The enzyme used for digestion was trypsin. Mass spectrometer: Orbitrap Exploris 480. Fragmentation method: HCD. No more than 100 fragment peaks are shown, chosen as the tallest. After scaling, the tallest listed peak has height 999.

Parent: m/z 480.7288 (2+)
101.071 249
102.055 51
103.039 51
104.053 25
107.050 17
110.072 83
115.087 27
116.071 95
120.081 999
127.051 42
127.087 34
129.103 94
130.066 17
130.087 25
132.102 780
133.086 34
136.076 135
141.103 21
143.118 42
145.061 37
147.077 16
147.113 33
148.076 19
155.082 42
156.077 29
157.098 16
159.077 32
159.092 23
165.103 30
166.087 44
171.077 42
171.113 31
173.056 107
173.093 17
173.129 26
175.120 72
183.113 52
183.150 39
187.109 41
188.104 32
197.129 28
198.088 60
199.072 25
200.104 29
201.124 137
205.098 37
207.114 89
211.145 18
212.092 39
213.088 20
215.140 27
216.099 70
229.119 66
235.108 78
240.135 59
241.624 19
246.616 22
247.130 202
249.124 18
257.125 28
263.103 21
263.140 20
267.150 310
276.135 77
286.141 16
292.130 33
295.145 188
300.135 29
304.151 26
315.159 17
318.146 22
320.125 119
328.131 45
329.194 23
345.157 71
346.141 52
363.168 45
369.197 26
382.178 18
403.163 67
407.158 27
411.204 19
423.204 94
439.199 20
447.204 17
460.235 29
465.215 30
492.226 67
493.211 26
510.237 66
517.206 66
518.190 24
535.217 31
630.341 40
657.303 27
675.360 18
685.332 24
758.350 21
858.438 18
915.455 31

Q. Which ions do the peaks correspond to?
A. {"101.071": "imm(Q)", "120.081": "imm(F)", "132.102": "y1", "145.061": "internal-GD-CO", "173.056": "internal-GD", "188.104": "internal-QS-CO", "198.088": "internal-QS-H2O", "205.098": "internal-FG", "207.114": "internal-SF-CO", "216.099": "internal-QS", "229.119": "y2-H2O", "235.108": "internal-SF", "247.130": "y2", "267.150": "a2", "276.135": "internal-FQ", "286.141": "y3-H2O", "292.130": "internal-SFG", "295.145": "b2", "304.151": "y3", "320.125": "internal-FGD", "345.157": "internal-FQS-H2O", "363.168": "internal-FQS", "407.158": "internal-SFGD", "423.204": "b3", "492.226": "b4-H2O", "493.211": "b4-NH3", "510.237": "b4", "657.303": "b5"}

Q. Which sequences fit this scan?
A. FFQSFGDL [confident]

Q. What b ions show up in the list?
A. b2, b3, b4 and b5.

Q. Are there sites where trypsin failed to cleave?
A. No, none.

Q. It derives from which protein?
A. Hemoglobin subunit beta-2 (HBB2, P18988, Panthera leo), residues 41 to 48 (shared; other genes: 5).

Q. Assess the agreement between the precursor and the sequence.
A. Since the calculated m/z is 480.7267, the error works out to +4.3 ppm.